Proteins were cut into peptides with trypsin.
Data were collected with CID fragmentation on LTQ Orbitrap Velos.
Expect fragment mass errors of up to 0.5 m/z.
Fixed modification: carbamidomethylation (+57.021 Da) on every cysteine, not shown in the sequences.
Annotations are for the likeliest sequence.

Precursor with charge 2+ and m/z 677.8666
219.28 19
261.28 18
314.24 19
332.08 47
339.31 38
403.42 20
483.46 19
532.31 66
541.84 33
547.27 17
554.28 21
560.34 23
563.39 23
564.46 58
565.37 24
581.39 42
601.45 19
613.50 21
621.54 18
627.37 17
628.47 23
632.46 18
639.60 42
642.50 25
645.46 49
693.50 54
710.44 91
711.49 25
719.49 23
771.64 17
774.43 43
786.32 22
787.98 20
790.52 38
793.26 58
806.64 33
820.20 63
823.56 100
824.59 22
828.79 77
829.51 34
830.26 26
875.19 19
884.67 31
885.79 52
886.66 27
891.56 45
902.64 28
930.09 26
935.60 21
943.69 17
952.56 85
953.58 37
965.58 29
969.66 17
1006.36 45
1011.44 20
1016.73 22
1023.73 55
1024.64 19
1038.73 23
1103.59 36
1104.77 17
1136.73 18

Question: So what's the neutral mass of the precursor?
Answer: By the relation M = (m/z − 1.00728) × 2, M is 1353.719 Da.

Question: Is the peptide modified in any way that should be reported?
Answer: Yes, it carries a heavy SILAC label on K12.

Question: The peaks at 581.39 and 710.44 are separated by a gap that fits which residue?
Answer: The separation is 129.05, consistent with glutamate (E) at residue mass 129.04.

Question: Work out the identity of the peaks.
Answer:
219.28 → b(2)
314.24 → b(3)-H2O
339.31 → y(3)
403.42 → b(4) or y(7)-H2O 2+
532.31 → b(5)
563.39 → y(5)-H2O
581.39 → y(5)
627.37 → b(6)-H2O
642.50 → y(11) 2+
645.46 → b(6)
710.44 → y(6)
711.49 → y(6) iso1
774.43 → b(7)
823.56 → y(7)
824.59 → y(7) iso1
902.64 → b(8)
952.56 → y(8)
953.58 → y(8) iso1
1023.73 → y(9)
1024.64 → y(9) iso1
1103.59 → b(10)
1104.77 → b(10) iso1
1136.73 → y(10)

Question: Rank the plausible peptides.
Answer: {"AFLAELEQNSPK(+8.01)": "firm"}

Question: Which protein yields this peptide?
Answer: Microtubule-actin cross-linking factor 1, isoforms 1/2/3/4 (Macf1, Q9QXZ0), residues 4474 to 4485.

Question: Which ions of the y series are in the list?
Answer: y3, y5, y6, y7, y8, y9, y10 and y11.